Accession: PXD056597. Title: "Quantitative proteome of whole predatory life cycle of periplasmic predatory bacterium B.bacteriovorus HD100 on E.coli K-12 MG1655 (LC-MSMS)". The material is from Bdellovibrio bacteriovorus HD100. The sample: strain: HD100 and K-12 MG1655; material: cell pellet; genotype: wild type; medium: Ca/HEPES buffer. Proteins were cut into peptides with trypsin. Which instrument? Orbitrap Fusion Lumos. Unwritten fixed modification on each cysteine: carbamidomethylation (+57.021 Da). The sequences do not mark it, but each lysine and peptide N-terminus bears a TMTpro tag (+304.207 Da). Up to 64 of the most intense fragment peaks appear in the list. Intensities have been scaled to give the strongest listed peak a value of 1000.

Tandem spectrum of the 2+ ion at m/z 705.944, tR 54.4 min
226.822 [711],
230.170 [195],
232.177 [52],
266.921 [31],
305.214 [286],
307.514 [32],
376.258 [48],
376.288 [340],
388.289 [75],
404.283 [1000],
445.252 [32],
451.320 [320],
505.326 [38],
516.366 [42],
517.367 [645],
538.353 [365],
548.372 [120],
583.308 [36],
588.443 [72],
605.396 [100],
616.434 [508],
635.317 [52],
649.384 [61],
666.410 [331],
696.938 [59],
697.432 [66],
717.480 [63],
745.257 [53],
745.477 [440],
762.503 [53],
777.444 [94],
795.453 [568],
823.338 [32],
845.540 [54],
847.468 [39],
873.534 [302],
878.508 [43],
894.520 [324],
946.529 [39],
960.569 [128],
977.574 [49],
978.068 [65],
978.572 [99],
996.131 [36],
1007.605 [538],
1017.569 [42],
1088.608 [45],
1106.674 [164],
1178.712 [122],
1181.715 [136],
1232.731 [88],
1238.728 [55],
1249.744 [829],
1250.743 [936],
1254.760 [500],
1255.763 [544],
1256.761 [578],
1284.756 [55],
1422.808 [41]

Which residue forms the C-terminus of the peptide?
Lysine, symbol K.

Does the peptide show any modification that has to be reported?
Nope.

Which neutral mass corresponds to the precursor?
1409.873 Da, from (m/z − 1.00728) × 2.

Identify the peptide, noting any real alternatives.
VLVEQSK
Certainty: 99%

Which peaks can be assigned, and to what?
451.320 y1+ | 538.353 y2+ | 666.410 y3+ | 795.453 y4+ | 894.520 y5+ | 1007.605 y6+ | 404.283 b1+ | 517.367 b2+ | 616.434 b3+ | 745.477 b4+ | 873.534 b5+ | 960.569 b6+ | 649.384 y3-NH3+ | 777.444 y4-H2O+ | 376.288 a1+ | 588.443 a3+ | 717.480 a4+ | 845.540 a5+ | 696.938 p-H2O++ | 697.432 p-NH3++ | 305.214 cleaved tag

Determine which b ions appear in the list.
b1, b2, b3, b4, b5 and b6.